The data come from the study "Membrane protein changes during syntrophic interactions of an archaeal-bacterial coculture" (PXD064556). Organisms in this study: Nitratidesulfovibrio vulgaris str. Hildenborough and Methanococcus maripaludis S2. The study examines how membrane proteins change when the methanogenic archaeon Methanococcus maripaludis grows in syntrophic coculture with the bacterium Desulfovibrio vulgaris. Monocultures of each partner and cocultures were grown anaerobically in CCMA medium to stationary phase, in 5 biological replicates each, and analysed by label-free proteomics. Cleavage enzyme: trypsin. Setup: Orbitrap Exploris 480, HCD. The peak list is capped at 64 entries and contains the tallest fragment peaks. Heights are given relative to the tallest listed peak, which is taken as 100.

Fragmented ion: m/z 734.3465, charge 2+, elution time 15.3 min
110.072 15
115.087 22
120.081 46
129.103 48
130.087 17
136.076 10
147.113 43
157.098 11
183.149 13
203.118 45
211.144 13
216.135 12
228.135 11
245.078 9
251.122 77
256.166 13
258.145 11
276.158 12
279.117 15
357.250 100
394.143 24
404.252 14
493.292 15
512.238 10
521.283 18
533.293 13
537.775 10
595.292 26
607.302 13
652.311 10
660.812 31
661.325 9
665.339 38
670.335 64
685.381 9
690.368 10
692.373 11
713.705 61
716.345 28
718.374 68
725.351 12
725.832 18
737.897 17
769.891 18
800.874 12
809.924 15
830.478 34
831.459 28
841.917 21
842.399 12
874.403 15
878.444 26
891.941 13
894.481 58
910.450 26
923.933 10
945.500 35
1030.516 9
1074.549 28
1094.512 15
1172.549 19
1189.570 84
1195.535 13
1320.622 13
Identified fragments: 147.11 y(1) +K | 276.16 y(2) +E | 404.25 y(3) +K | 533.29 y(4) +E | 718.37 y(6) +GQ | 831.46 y(7) +L | 945.50 y(8) +N | 1074.55 y(9) +E | 537.78 y(9)^2+ | 1189.57 y(10) +D | 595.29 y(10)^2+ | 1320.62 y(11) +M | 660.81 y(11)^2+ | 279.12 b(2) +FM | 394.14 b(3) +D | 129.10 y(1)-H2O | 130.09 y(1)-NH3 | 258.15 y(2)-H2O | 1172.55 y(10)-NH3 | 251.12 a(2) | 725.35 prec-H2O^2+ | 725.83 prec-NH3^2+ | 228.14 internal NL | 245.08 internal DE | 120.08 F immonium
Rank 1: FMDENLGQEKEK
Confidence: high
Modifications: none | Elemental formula: C62H98N16O23S | Monoisotopic mass: 1466.6711 Da | Error: +5.0 ppm | Bonds covered: 10 of 11 | Protein match: Probable deoxyhypusine synthase (dys, Q6M0Y1) | Observed mass: 1466.678 Da | Order taken from the database: G7-Q8